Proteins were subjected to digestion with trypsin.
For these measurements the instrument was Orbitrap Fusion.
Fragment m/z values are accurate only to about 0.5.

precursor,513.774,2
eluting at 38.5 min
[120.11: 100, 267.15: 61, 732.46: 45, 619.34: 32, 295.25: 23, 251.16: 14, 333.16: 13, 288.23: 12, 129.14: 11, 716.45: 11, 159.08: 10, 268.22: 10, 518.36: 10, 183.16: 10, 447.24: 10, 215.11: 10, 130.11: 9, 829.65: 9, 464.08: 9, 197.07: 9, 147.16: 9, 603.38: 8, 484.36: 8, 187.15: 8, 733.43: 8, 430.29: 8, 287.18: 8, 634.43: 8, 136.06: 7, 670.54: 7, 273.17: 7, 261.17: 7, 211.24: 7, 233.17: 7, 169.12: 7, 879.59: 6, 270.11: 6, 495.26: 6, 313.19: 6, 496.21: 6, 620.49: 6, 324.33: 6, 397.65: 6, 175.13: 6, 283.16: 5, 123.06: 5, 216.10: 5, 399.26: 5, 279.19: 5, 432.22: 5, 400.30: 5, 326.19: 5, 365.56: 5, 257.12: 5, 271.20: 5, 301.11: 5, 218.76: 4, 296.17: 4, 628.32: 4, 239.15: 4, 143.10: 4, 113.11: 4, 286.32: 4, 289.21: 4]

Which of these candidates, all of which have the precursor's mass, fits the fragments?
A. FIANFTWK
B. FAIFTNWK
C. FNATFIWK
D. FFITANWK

FFITANWK, choice D.

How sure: very strong
Marked peaks: {"y1": 147.16, "y2": 333.16, "y3": 447.24, "y4": 518.36, "y5": 619.34, "y6": 732.46, "y7": 879.59, "b2": 295.25, "y1-H2O": 129.14, "y3-NH3": 430.29, "a2": 267.15, "immonium W": 159.08, "y5 13C": 620.49, "y6 13C": 733.43}